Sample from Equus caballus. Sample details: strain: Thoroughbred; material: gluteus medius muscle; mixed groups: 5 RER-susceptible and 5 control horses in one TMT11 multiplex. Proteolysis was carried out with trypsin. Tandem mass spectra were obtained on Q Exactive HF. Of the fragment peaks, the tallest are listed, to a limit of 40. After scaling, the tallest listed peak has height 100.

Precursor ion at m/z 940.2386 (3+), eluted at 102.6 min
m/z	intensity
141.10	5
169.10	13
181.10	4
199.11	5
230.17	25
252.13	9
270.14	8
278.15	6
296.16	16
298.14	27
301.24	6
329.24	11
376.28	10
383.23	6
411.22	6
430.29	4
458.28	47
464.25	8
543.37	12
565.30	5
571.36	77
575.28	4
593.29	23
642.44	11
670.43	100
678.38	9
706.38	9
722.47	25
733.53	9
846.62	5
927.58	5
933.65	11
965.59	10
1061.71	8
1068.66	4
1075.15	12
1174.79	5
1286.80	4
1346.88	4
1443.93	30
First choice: (tmt)-VELVPPTPAEIPTAIQSLK(tmt)K(tmt) (near certain)
Modified residues: a TMT 6/10/11-plex tag on the N-terminus, a TMT 6/10/11-plex tag on K19 and a TMT 6/10/11-plex tag on K20
Elemental formula: C122[13C]12H227N26[15N]3O35
Theoretical neutral mass: 2817.7188 Da
Precursor mass error: -8.8 ppm
Share of listed intensity explained: 94%
Bonds covered: 13 of 19
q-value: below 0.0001
Fragment assignments: 141.10 [internal-PA-CO] | 169.10 [internal-PA] | 181.10 [internal-PT-H2O] | 199.11 [internal-PT] | 230.17 [whole tag] | 252.13 [internal-TPA-H2O] | 270.14 [internal-TPA] | 278.15 [internal-PPT-H2O] | 296.16 [internal-PPT] | 298.14 [internal-PAE] | 301.24 [a1] | 329.24 [b1] | 376.28 [y1] | 383.23 [internal-IPTA] | 411.22 [internal-PAEI] | 430.29 [a2] | 458.28 [b2] | 464.25 [internal-PPTPA] | 543.37 [a3] | 571.36 [b3] | 593.29 [internal-PPTPAE] | 642.44 [a4] | 670.43 [b4] | 722.47 [y9²⁺] | 733.53 [y2] | 846.62 [y3] | 927.58 [y13²⁺] | 933.65 [y4] | 965.59 [b7] | 1061.71 [y5] | 1075.15 [y16²⁺] | 1174.79 [y6] | 1346.88 [y8] | 1443.93 [y9]